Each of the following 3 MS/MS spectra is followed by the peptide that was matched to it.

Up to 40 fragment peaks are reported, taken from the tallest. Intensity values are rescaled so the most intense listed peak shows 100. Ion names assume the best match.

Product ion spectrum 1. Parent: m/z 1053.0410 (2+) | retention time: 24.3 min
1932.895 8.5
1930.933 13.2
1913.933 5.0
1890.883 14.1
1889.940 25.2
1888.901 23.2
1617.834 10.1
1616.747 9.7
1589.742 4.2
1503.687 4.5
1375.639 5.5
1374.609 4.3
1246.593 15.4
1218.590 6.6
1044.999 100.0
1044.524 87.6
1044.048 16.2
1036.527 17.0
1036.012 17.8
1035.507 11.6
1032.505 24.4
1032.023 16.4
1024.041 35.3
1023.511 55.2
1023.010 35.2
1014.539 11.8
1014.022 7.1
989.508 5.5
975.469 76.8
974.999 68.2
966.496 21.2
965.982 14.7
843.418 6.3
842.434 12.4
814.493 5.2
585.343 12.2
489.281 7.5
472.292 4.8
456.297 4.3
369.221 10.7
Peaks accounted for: 489.281 = y4 | 456.297 = b4 | 585.343 = b5 +E | 842.434 = b7 +QE | 989.508 = b8 +F | 1246.593 = b10 +QE | 1616.747 = b13 +QLE | 1930.933 = b16 +SAR | 965.982 = b16++ | 1375.639 = y11-NH3 | 1503.687 = y12-NH3 | 843.418 = b14-H2O++ | 1913.933 = b16-NH3 | 1044.048 = precursor-H2O++ | 1044.524 = precursor-NH3++ | 966.496 = b16++ isotope
Interpretation: IVRSEQEFQEQLESARR, probability 90%
Modified residues: none
Formula: C88H145N29O31
Calculated mass: 2104.0661 Da
Precursor error: +0.6 ppm
Protein match: Methylcrotonoyl-CoA carboxylase subunit alpha, mitochondrial (MCCC1, Q96RQ3)
Order not fixed by the main ion series: I1-S4, Q6-E7, Q9-E10, Q11-E13, S14-R16

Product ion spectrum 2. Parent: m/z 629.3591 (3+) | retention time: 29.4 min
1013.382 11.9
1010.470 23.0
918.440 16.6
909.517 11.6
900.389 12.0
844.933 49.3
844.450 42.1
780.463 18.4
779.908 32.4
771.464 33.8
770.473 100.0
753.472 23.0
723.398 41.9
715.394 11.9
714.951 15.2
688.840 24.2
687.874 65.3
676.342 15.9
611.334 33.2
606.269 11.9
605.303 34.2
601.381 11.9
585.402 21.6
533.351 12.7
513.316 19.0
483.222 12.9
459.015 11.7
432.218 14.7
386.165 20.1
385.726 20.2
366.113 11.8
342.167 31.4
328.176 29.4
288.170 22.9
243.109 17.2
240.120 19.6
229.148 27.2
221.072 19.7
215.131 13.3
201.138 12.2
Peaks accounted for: 770.473 = y6 | 385.726 = y6++ | 687.874 = y12++ | 723.398 = y13++ +A | 779.908 = y14++ +I | 844.450 = y15++ +E | 328.176 = b3 +VVE | 605.303 = internal-PAAHLD | 771.464 = y6 isotope
Interpretation: VVEIAPAAHLDPQLRTR, probability 90%
Modified residues: none
Formula: C83H140N26O24
Calculated mass: 1885.0534 Da
Precursor error: +1.1 ppm
Protein match: Pyruvate carboxylase, mitochondrial (PC, P11498)
Order not fixed by the main ion series: P6-D11, P12-R17

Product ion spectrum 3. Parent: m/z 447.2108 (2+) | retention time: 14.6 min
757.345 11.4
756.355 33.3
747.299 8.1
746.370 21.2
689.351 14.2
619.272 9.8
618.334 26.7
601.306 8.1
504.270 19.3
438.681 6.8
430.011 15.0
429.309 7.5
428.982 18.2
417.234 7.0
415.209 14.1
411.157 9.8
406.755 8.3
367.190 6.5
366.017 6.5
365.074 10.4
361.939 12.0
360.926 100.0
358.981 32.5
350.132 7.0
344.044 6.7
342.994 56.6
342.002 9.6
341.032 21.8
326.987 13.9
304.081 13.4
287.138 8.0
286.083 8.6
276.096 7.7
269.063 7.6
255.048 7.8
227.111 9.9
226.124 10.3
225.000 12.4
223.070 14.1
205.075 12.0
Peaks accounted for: 417.234 = y3 +LER | 504.270 = y4 +S | 689.351 = y6 +AN | 746.370 = y7 +G | 276.096 = b3 +M[Oxidation]GA | 287.138 = y2-NH3 | 415.209 = precursor-CH4SO++ | 438.681 = precursor-NH3++
Interpretation: M[Oxidation]GANSLER, probability 95%
Modified residues: oxidation on M1
Formula: C34H60N12O14S
Calculated mass: 892.4073 Da
Precursor error: -0.2 ppm
Protein match: Heterogeneous nuclear ribonucleoprotein M (HNRNPM, P52272)
Order not fixed by the main ion series: L6-R8

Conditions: Sample organism: Homo sapiens. Proximity labeling with split TurboID in HEK293A cells co-transfected with NTD-RRP1B and CTD-PP1g, labeled with biotin for 4 h, to identify proteins near the RRP1B–PP1γ complex. Biotinylated proteins were affinity-purified and either digested on-bead or separated by SDS-PAGE. The sample was digested using trypsin. Instrument: LTQ Orbitrap; fragmentation: HCD.